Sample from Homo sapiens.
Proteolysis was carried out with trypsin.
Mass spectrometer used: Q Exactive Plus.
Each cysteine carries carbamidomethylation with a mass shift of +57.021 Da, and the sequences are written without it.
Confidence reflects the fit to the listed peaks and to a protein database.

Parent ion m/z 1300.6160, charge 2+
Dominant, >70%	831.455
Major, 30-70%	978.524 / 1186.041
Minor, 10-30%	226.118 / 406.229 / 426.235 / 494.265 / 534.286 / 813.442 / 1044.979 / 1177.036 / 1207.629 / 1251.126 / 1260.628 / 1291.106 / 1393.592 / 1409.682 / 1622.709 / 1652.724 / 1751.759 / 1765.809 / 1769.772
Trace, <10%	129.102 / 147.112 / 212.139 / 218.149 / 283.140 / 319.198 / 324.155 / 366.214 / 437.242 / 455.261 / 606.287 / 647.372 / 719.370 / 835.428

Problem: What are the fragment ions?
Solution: 129.10 = y1-H2O | 147.11 = y1 | 212.14 = b2-H2O | 218.15 = y2 | 226.12 = internal PQ | 283.14 = internal PQG | 319.20 = y3 | 324.16 = internal PPE | 406.23 = y4 | 426.24 = internal PSLQ | 437.24 = internal PPEI | 455.26 = b4 | 534.29 = y5 | 606.29 = internal PQGPPE | 647.37 = y6 | 813.44 = y8-H2O | 831.46 = y8 | 835.43 = b8 | 978.52 = y9 | 1044.98 = y18++ | 1177.04 = y21-H2O++ | 1186.04 = y21++ | 1207.63 = y11 | 1393.59 = b12 | 1409.68 = y13 | 1622.71 = b14 | 1652.72 = y14 | 1751.76 = b15-H2O | 1765.81 = y15 | 1769.77 = b15

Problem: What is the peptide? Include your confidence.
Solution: KTPQGPPEIY(ph)SDTQFPSLQSTAK [confident, 99%]

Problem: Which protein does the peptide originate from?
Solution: Protein CDV3 homolog (CDV3, Q9UKY7), residues 181 to 203.

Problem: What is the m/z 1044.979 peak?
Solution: The peak at m/z 1044.979 is y18++: the last 18 residues (PPEIYSDTQFPSLQSTAK), charge 2+.

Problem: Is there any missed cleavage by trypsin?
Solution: Count: 1. Location: after K1.

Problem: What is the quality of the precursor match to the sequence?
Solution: Calculation gives m/z 1300.6176, hence an error of -1.3 ppm.